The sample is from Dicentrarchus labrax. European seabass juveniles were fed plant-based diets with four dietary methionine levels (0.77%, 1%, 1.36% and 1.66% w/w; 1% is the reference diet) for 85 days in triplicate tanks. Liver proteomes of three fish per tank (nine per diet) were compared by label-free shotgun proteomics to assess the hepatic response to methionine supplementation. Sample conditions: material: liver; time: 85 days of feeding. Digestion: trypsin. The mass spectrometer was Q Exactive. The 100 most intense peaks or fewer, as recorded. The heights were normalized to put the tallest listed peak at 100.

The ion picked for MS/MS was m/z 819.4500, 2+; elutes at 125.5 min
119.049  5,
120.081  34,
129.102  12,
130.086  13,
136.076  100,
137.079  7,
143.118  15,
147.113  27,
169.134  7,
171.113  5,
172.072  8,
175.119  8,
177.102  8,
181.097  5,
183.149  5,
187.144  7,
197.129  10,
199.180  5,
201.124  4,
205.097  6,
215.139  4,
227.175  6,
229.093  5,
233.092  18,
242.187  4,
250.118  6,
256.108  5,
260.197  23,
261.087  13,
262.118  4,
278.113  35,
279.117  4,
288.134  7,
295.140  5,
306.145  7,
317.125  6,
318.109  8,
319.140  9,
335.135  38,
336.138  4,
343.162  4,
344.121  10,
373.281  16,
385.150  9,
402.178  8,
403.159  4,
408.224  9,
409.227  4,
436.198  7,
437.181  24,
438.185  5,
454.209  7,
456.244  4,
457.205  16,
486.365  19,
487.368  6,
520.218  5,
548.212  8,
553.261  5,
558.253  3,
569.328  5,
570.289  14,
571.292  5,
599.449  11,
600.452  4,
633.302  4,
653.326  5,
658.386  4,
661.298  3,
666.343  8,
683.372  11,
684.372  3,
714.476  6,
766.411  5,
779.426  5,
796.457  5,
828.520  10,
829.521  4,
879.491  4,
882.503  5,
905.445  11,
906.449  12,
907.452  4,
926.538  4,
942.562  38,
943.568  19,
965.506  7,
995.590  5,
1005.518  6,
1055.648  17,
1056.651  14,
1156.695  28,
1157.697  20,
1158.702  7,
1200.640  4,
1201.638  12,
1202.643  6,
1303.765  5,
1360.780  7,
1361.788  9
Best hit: YNGFTINNDILLIK 99%
Elemental formula: C76H120N18O22; Precursor mass error: +1.8 ppm; Explained intensity: 66%; Bond coverage: 12 of 13; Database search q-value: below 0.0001; Residues the ladder does not order: Y1-N2
Ions assigned:
| m/z | ion |
|---|---|
| 120.081 | imm(F) |
| 129.102 | y1-18 |
| 130.086 | y1-17 |
| 136.076 | imm(Y) |
| 137.079 | imm(Y) 13C |
| 147.113 | y1 |
| 172.072 | int NG |
| 177.102 | int GF-28 |
| 187.144 | int TI-28 |
| 197.129 | int TI-18 |
| 205.097 | int GF |
| 215.139 | int TI |
| 229.093 | int NN |
| 242.187 | y2-18 |
| 250.118 | a2 |
| 260.197 | y2 |
| 261.087 | b2-17 |
| 278.113 | b2 |
| 279.117 | b2 13C |
| 288.134 | int GFT-18 |
| 306.145 | int GFT |
| 317.125 | b3-18 |
| 318.109 | b3-17 |
| 319.140 | int NGF |
| 335.135 | b3 |
| 336.138 | b3 13C |
| 343.162 | int NDI |
| 344.121 | int NND |
| 373.281 | y3 |
| 456.244 | int NDIL |
| 457.205 | int INND |
| 486.365 | y4 |
| 487.368 | y4 13C |
| 599.449 | y5 |
| 600.452 | y5 13C |
| 714.476 | y6 |
| 828.520 | y7 |
| 829.521 | y7 13C |
| 942.562 | y8 |
| 943.568 | y8 13C |
| 1055.648 | y9 |
| 1056.651 | y9 13C |
| 1156.695 | y10 |
| 1157.697 | y10 13C |
| 1158.702 | y10 13C2 |
| 1303.765 | y11 |
| 1360.780 | y12 |
| 1361.788 | y12 13C |
Another precursor seems to contribute: LLREELQLLQEQGSYVGEVVR/3 at m/z 820.11, with y1 175.119, b2 227.175, y6 658.386, b7 882.503, y9 965.506, b8 995.590